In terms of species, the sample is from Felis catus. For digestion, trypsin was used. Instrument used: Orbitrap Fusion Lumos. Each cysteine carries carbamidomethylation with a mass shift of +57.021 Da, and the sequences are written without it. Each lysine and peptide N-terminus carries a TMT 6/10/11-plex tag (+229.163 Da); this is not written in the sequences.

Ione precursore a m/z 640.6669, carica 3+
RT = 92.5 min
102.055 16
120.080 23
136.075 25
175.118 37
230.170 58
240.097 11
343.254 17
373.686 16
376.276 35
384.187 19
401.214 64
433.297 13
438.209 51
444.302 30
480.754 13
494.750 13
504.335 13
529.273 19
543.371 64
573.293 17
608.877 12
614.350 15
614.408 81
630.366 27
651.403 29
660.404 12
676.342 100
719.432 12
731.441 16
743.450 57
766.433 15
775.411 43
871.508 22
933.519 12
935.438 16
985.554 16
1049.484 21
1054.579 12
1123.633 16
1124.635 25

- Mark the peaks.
  175.118: y1 +R
401.214: y3 +PE
529.273: y4 +Q
676.342: y5 +F
775.411: y6 +V
935.438: y7 +C
1049.484: y8 +N
343.254: b1 +I
444.302: b2 +T
543.371: b3 +V
614.408: b4 +A
743.450: b5 +E
871.508: b6 +Q
985.554: b7 +N
384.187: y3-NH3
102.055: imm(E)
120.080: imm(F)
230.170: whole tag

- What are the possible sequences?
  ITVAEQNCVFQPER [99%]

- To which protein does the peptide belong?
  Sema domain-containing protein (UBA7, A0ABI7ZKW7), residues 878 to 891.

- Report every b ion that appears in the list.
  b1, b2, b3, b4, b5, b6 and b7.

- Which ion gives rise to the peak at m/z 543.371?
  m/z 543.371 is due to b3, that is, the first 3 residues (ITV), charge 1+.

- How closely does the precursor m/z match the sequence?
  Calc. m/z 640.6664, error +0.8 ppm.